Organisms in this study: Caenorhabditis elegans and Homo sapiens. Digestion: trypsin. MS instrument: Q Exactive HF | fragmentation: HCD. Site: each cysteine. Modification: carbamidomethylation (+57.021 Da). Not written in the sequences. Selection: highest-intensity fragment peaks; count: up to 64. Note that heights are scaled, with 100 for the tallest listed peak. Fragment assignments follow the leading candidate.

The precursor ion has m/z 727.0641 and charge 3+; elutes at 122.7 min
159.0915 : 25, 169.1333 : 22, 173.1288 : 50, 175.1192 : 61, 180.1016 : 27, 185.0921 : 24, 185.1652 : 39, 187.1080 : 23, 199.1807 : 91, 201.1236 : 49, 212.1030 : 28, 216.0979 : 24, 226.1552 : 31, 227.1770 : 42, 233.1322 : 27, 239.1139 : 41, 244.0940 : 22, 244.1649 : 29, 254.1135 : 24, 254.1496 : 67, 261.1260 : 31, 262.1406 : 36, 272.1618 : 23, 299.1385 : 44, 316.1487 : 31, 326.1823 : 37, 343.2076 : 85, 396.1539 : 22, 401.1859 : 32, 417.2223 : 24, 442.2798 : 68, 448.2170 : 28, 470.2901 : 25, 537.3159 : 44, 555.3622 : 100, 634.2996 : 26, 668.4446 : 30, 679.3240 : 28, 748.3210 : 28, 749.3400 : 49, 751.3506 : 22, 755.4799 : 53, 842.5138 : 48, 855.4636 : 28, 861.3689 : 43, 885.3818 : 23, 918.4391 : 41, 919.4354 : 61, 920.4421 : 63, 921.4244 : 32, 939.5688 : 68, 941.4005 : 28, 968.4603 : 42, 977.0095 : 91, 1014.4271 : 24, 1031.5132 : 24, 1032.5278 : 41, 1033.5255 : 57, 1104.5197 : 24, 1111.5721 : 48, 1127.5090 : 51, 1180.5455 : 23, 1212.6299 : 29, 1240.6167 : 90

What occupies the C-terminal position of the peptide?
Arginine, i.e. R.

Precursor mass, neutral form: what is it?
It comes to 2178.170 Da, via (m/z − 1.00728) × 3.

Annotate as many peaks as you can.
- y1, 175.1192
- a2, 199.1807
- b2, 227.1770
- y3-NH3, 326.1823
- y3, 343.2076
- y4, 442.2798
- y9 2+, 470.2901
- y5, 555.3622
- y6, 668.4446
- y7, 755.4799
- y8, 842.5138
- y16 2+, 855.4636
- y9, 939.5688
- y18 2+, 977.0095
- b10, 1111.5721
- a11, 1212.6299
- b11, 1240.6167

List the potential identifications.
1. LLNEAARDVEEPSSLLVPAR (prob. 0.99)